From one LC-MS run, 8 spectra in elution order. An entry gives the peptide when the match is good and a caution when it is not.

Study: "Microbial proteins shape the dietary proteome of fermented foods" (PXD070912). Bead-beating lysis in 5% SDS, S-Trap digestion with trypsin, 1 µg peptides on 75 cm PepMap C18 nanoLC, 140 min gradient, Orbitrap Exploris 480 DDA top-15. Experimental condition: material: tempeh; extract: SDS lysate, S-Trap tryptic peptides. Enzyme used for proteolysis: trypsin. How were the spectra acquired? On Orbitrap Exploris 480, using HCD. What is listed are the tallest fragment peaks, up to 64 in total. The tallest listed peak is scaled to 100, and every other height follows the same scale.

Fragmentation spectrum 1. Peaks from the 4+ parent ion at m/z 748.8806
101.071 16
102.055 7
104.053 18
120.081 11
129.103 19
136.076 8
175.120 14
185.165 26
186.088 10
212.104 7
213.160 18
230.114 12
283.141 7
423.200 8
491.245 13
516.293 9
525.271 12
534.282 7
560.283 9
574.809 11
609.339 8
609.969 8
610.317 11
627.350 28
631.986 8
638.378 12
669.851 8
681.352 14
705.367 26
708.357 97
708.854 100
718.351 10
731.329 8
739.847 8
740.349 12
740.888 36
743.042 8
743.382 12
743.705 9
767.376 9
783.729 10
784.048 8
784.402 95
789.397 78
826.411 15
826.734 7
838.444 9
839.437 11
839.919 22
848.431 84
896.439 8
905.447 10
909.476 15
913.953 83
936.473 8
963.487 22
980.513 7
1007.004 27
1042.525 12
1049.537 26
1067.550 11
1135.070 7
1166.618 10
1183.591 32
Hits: {"VLGQTQPGGAASVMQSAATRN[Deamidated]EQAGLVGHR": "more likely than not, 65%", "VLGQTQPGGAASVMQSAATRNEQ[Deamidated]AGLVGHR": "less likely, 35%"}
Assigned peaks under the best match:
m/z 101.071: Q immonium
m/z 102.055: E immonium
m/z 104.053: M immonium
m/z 175.120: y1
m/z 185.165: a2
m/z 186.088: int GQ
m/z 212.104: int PGG
m/z 213.160: b2
m/z 230.114: int QT
m/z 283.141: int QPG
m/z 609.339: b6-H2O
m/z 610.317: b6-NH3
m/z 627.350: b6
m/z 638.378: y6
m/z 669.851: y12^2+
m/z 705.367: y13^2+
m/z 740.888: y14^2+
m/z 784.402: y15^2+
m/z 789.397: y24^3+
m/z 838.444: b9
m/z 839.437: y16-H2O^2+
m/z 839.919: y16-NH3^2+
m/z 848.431: y16^2+
m/z 905.447: y17-NH3^2+
m/z 909.476: b10
m/z 913.953: y17^2+
m/z 963.487: y18^2+
m/z 980.513: b11
m/z 1007.004: y19^2+
m/z 1042.525: y20^2+
m/z 1049.537: b12-H2O
m/z 1067.550: b12
m/z 1135.070: y23^2+
m/z 1166.618: b13
m/z 1183.591: y24^2+

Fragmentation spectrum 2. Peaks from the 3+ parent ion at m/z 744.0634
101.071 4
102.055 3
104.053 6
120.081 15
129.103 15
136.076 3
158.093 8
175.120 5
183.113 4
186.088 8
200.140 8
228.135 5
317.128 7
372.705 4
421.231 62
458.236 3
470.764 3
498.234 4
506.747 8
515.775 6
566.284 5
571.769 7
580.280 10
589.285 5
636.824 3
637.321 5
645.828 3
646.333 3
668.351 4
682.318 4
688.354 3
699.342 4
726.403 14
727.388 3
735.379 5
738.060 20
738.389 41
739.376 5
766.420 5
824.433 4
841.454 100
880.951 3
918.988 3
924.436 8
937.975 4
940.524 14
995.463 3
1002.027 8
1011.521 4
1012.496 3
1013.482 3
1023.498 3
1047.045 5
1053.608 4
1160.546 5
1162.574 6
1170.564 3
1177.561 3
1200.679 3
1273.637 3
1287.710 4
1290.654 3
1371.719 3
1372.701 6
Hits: {"QVKNNN[Deamidated]PFSFLVPPKESQR": "about even, 55%", "QVKNN[Deamidated]NPFSFLVPPKESQR": "less likely, 35%", "QVKN[Deamidated]NNPFSFLVPPKESQR": "less likely, 5%"}
Assigned peaks under the best match:
m/z 101.071: a1
m/z 102.055: E immonium
m/z 120.081: F immonium
m/z 158.093: y1-NH3
m/z 175.120: y1
m/z 200.140: a2
m/z 228.135: b2
m/z 372.705: y6^2+
m/z 421.231: y7^2+
m/z 470.764: y8^2+
m/z 506.747: b9-H2O^2+
m/z 580.280: b10-H2O^2+
m/z 589.285: b10^2+
m/z 636.824: b11-H2O^2+
m/z 637.321: b11-NH3^2+
m/z 645.828: b11^2+
m/z 646.333: b11^2+ iso1
m/z 668.351: y17^3+
m/z 682.318: b6-NH3
m/z 699.342: b6
m/z 735.379: b13-NH3^2+
m/z 738.060: precursor-H2O^3+
m/z 738.389: precursor-NH3^3+
m/z 766.420: y13^2+
m/z 824.433: y7-NH3
m/z 841.454: y7
m/z 880.951: y15^2+
m/z 937.975: y16^2+
m/z 940.524: y8
m/z 1002.027: y17^2+
m/z 1012.496: b9-H2O
m/z 1013.482: b9-NH3
m/z 1053.608: y9
m/z 1160.546: b10-NH3
m/z 1177.561: b10
m/z 1200.679: y10
m/z 1273.637: b11-NH3
m/z 1287.710: y11
m/z 1290.654: b11
m/z 1371.719: b12-H2O
m/z 1372.701: b12-NH3

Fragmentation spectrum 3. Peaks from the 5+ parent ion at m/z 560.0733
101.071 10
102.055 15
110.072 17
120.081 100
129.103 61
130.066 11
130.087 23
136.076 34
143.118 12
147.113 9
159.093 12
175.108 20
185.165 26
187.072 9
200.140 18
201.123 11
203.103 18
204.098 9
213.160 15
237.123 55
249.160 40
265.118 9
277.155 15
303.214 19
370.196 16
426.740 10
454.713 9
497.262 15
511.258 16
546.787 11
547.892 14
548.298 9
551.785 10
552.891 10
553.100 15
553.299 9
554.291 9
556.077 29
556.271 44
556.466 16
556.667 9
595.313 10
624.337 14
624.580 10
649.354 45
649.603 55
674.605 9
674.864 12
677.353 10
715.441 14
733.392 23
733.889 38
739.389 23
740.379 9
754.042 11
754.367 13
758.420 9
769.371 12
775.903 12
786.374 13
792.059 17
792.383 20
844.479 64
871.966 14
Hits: {"TYNIFDHDPDFKNPN[Deamidated]GWSTAVTKK": "about even, 50%"}
Assigned peaks:
m/z 110.072: H immonium
m/z 120.081: F immonium
m/z 129.103: y1-H2O
m/z 130.087: y1-NH3
m/z 136.076: Y immonium
m/z 147.113: y1
m/z 159.093: W immonium
m/z 237.123: a2
m/z 265.118: b2
m/z 546.787: y10^2+
m/z 556.466: precursor-H2O^5+
m/z 556.667: precursor-NH3^5+
m/z 595.313: y11^2+

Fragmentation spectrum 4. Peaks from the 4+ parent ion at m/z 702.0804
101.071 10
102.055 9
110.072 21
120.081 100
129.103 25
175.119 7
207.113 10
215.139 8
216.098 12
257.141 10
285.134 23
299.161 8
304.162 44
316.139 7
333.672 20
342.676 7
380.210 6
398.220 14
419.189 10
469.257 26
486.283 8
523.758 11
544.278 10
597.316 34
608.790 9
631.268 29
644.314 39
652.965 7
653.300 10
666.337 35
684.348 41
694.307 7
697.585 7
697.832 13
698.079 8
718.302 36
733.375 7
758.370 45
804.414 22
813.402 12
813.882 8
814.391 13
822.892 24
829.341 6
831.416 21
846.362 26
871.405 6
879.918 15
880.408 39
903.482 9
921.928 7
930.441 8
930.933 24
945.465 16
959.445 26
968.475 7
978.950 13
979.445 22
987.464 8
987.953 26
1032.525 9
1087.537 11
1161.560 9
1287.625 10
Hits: {"HFLAQSFNTN[Deamidated]EDIAEKLQSPDDER": "highly likely, 95%"}
Chemical formula: C120H181N33O45
Assigned peaks:
m/z 101.071: Q immonium
m/z 102.055: E immonium
m/z 110.072: H immonium
m/z 120.081: F immonium
m/z 175.119: y1
m/z 216.098: int QS
m/z 257.141: a2
m/z 285.134: b2
m/z 299.161: b5^2+
m/z 304.162: y2
m/z 316.139: y5^2+
m/z 333.672: b6-H2O^2+
m/z 342.676: b6^2+
m/z 380.210: b3-H2O
m/z 398.220: b3
m/z 419.189: y3
m/z 469.257: b4
m/z 523.758: b9^2+
m/z 544.278: y9^2+
m/z 597.316: b5
m/z 608.790: y10^2+
m/z 631.268: y5
m/z 644.314: y11^2+
m/z 666.337: b6-H2O
m/z 684.348: b6
m/z 694.307: b12-H2O^2+
m/z 697.585: precursor-H2O^4+
m/z 697.832: precursor-H2O^4+ iso1
m/z 698.079: precursor-H2O^4+ iso2
m/z 718.302: y6
m/z 758.370: y13^2+
m/z 813.402: b7-H2O
m/z 813.882: y14-H2O^2+
m/z 814.391: b7-NH3
m/z 822.892: y14^2+
m/z 829.341: y7-NH3
m/z 831.416: b7
m/z 846.362: y7
m/z 871.405: y15-H2O^2+
m/z 880.408: y15^2+
m/z 921.928: y16-H2O^2+
m/z 930.933: y16^2+
m/z 945.465: b8
m/z 959.445: y8
m/z 978.950: y17-H2O^2+
m/z 979.445: y17-NH3^2+
m/z 987.953: y17^2+
m/z 1087.537: y9
m/z 1287.625: y11

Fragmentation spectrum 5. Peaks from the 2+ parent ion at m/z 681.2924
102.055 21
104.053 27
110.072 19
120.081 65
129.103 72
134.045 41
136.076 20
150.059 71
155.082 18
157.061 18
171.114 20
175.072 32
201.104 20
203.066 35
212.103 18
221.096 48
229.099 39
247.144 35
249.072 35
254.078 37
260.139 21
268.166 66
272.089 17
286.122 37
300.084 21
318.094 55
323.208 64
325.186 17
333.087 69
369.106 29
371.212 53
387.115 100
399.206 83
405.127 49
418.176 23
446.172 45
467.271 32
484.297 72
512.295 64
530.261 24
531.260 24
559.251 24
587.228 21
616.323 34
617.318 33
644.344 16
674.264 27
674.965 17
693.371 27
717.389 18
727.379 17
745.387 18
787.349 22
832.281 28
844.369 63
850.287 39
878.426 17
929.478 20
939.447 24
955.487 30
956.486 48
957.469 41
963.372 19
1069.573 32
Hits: {"LGPMIGC[Carbamidomethyl]DLSS[Dehydrated]DD": "highly likely, 85%"}
Chemical formula: C55H88N14O22S2
Assigned peaks:
m/z 104.053: M immonium
m/z 134.045: y1
m/z 171.114: b2
m/z 249.072: y2
m/z 254.078: int SS[Dehydrated]D-H2O
m/z 268.166: b3
m/z 272.089: int SS[Dehydrated]D
m/z 286.122: int GPM
m/z 300.084: y3-H2O
m/z 318.094: y3
m/z 333.087: int GC[Carbamidomethyl]D
m/z 371.212: a4
m/z 387.115: y4-H2O
m/z 399.206: b4
m/z 405.127: y4
m/z 446.172: int IGC[Carbamidomethyl]D
m/z 484.297: a5
m/z 512.295: b5
m/z 674.264: int PMIGC[Carbamidomethyl]D
m/z 832.281: y8-H2O
m/z 844.369: b8
m/z 850.287: y8
m/z 939.447: b9-H2O
m/z 963.372: y9

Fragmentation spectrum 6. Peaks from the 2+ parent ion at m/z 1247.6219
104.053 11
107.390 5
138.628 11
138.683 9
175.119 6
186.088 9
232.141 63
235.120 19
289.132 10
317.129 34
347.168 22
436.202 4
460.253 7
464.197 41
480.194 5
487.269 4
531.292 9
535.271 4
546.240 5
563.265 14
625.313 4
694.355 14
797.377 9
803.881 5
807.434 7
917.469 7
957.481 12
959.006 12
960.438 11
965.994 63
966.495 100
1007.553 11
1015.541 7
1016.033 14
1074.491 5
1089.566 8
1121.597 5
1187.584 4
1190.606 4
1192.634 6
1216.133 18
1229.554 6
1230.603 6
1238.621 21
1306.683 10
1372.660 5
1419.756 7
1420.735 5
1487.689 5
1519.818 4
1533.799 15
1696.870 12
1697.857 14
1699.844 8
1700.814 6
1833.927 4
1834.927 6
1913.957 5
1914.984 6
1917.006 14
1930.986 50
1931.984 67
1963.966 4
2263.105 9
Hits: {"NAMFVPHYNLNANSIIYALN[Deamidated]GR isolated at M+1": "highly likely, 90%"}
Chemical formula: C112H169N31O32S
Assigned peaks:
m/z 104.053: M immonium
m/z 175.119: y1
m/z 186.088: b2
m/z 232.141: y2
m/z 235.120: int PH
m/z 289.132: a3
m/z 317.129: b3
m/z 347.168: y3
m/z 436.202: a4
m/z 460.253: y4
m/z 464.197: b4
m/z 531.292: y5
m/z 535.271: a5
m/z 546.240: b5-NH3
m/z 563.265: b5
m/z 625.313: int PHYNL
m/z 694.355: y6
m/z 797.377: b7
m/z 807.434: y7
m/z 917.469: y16^2+
m/z 957.481: y17-NH3^2+
m/z 960.438: b8
m/z 965.994: y17^2+
m/z 966.495: y17^2+ iso1
m/z 1007.553: y9
m/z 1074.491: b9
m/z 1121.597: y10
m/z 1192.634: y11
m/z 1238.621: precursor-NH3^2+
m/z 1306.683: y12
m/z 1372.660: b12
m/z 1419.756: y13
m/z 1533.799: y14
m/z 1696.870: y15
m/z 1833.927: y16
m/z 1834.927: y16 iso1
m/z 1913.957: y17-NH3
m/z 1930.986: y17
m/z 1931.984: y17 iso1

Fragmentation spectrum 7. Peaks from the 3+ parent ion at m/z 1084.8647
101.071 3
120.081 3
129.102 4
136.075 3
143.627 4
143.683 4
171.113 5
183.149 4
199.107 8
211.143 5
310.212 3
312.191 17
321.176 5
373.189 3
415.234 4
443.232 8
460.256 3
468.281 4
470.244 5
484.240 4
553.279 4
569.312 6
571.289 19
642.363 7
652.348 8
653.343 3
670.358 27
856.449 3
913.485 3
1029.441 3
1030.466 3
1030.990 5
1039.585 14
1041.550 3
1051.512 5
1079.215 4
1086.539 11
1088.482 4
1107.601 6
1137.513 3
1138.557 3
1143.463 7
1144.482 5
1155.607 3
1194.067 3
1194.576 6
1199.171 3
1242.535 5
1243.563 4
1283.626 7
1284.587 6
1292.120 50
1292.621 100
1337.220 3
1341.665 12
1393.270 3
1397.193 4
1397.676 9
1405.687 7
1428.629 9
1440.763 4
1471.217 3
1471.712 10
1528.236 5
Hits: {"TPLMQVPVLVDLN[Ammonia-loss]GNHLWVNC[Carbamidomethyl]EQQYSSK": "less likely, 35%", "TPLMQVPVLVDLNGN[Ammonia-loss]HLWVNC[Carbamidomethyl]EQQYSSK": "less likely, 35%"}
Assigned peaks under the best match:
m/z 101.071: Q immonium
m/z 129.102: y1-H2O
m/z 136.075: Y immonium
m/z 171.113: a2
m/z 183.149: int PL-CO
m/z 199.107: b2
m/z 211.143: int PL
m/z 310.212: int PVL
m/z 312.191: b3
m/z 321.176: y3
m/z 373.189: int LMQ
m/z 415.234: a4
m/z 443.232: b4
m/z 470.244: int PLMQ
m/z 484.240: y4
m/z 553.279: b5-H2O
m/z 569.312: int PLMQV
m/z 571.289: b5
m/z 642.363: a6
m/z 652.348: b6-H2O
m/z 653.343: b6-NH3
m/z 670.358: b6
m/z 856.449: b16^2+
m/z 1029.441: y8
m/z 1030.466: y17^2+
m/z 1137.513: y19^2+
m/z 1143.463: y9
m/z 1194.067: y20^2+
m/z 1194.576: y20^2+ iso1
m/z 1242.535: y10
m/z 1283.626: y22-NH3^2+
m/z 1292.120: y22^2+
m/z 1292.621: y22^2+ iso1
m/z 1341.665: y23^2+
m/z 1397.193: y24-NH3^2+
m/z 1405.687: y24^2+
m/z 1428.629: y11
m/z 1471.217: y25^2+
m/z 1471.712: y25^2+ iso1

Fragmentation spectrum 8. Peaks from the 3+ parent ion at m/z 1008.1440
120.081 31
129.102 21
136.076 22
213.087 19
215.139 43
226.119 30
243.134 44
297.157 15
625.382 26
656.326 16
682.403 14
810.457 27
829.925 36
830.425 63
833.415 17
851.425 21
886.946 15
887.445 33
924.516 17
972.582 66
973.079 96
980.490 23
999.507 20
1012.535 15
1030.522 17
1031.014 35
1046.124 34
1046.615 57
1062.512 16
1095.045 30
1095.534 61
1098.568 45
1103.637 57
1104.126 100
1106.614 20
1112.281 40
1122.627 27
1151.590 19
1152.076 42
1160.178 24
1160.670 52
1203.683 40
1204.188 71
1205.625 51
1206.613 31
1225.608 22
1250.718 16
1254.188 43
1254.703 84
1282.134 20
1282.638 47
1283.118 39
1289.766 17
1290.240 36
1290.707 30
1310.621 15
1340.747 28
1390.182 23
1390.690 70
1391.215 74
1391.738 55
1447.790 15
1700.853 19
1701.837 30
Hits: {"IESEGGFIETWNPN[Deamidated]NKPFQC[Carbamidomethyl]AGVALSR": "less likely, 35%", "IESEGGFIETWNPNN[Deamidated]KPFQC[Carbamidomethyl]AGVALSR": "less likely, 35%", "IESEGGFIETWN[Deamidated]PNNKPFQC[Carbamidomethyl]AGVALSR": "less likely, 10%"}
Assigned peaks under the best match:
m/z 120.081: F immonium
m/z 215.139: a2
m/z 243.134: b2
m/z 830.425: y15^2+
m/z 833.415: b8
m/z 887.445: y16^2+
m/z 980.490: y17^2+
m/z 1031.014: y18^2+
m/z 1095.534: y19^2+
m/z 1152.076: y20^2+
m/z 1205.625: y11
m/z 1225.608: y21^2+
m/z 1282.638: y23^2+
m/z 1390.690: y25^2+